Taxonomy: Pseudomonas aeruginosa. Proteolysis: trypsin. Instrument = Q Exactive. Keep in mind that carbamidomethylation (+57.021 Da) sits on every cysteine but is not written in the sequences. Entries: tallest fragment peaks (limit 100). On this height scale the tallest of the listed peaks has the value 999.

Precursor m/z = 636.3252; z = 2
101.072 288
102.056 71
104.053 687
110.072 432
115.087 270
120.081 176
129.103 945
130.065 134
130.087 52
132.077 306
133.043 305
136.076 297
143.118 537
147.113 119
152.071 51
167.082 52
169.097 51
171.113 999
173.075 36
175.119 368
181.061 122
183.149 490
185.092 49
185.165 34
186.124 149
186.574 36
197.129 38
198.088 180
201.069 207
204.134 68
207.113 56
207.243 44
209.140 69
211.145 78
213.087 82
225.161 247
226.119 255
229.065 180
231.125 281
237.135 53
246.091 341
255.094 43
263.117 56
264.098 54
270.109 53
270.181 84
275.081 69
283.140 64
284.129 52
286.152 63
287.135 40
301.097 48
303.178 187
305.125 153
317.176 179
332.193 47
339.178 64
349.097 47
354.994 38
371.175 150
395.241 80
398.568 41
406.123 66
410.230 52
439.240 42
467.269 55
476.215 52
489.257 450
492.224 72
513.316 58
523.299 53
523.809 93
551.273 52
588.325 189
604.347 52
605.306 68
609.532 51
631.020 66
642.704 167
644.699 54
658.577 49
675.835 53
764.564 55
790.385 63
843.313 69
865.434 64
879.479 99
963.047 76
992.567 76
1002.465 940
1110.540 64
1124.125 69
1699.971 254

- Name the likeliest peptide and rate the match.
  {"AVVPDGQLCGAGK": "confident"}

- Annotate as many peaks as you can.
  171.113 -> b2, 129.103 -> y1-H2O, 1002.465 -> y10, 143.118 -> a2, 133.043 -> imm C(cam), 101.072 -> imm Q, 186.124 -> y2-H2O, 147.113 -> y1, 270.181 -> b3, 492.224 -> y5, 204.134 -> y2, 605.306 -> y6, 790.385 -> y8, 270.109 -> internal PDG, 551.273 -> y11²⁺, 130.087 -> y1-NH3, 332.193 -> y4

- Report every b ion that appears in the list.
  b2 and b3.

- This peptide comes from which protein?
  Chitin-binding protein CbpD (cbpD, Q9I589), residues 81 to 93.

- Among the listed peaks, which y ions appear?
  y1, y2, y4, y5, y6, y8, y10 and y11.

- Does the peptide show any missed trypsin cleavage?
  None.